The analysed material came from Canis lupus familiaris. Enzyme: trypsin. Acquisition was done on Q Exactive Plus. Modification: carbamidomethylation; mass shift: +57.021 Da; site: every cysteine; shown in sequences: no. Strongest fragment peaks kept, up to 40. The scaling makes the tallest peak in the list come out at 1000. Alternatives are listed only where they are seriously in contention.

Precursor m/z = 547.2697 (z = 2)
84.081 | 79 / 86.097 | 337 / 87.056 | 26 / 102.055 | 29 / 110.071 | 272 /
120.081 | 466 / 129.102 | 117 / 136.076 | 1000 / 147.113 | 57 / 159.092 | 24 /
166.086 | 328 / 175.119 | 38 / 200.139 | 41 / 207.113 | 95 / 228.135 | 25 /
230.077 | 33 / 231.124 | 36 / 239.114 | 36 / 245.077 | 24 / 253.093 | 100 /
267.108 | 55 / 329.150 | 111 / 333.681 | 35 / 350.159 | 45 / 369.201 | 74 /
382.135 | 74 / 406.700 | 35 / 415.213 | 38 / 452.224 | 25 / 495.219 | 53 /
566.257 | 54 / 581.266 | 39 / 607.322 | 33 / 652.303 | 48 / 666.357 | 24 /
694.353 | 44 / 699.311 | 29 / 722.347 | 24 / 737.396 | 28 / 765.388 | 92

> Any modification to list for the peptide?
Modifications to report: none.

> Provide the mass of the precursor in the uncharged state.
By the relation M = (m/z − 1.00728) × 2, M is 1092.525 Da.

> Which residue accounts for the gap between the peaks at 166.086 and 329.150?
Observed difference: 163.064. Matching residue: tyrosine (Y). Residue mass: 163.063.

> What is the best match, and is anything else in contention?
  AKHDELAYF (confidence 0.99)

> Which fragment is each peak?
imm. K-NH3 84.081, imm. L/I 86.097, imm. E 102.055, imm. H 110.071, imm. F 120.081, imm. Y 136.076, y1 166.086, b2 200.139, internal-DE 245.077, internal-HD 253.093, y2 329.150, internal-HDE 382.135, b4 452.224, internal-HDEL 495.219, b5 581.266, a6 666.357, b6 694.353, a7 737.396, b7 765.388

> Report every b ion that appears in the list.
b2, b4, b5, b6 and b7.

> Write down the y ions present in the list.
y1 and y2.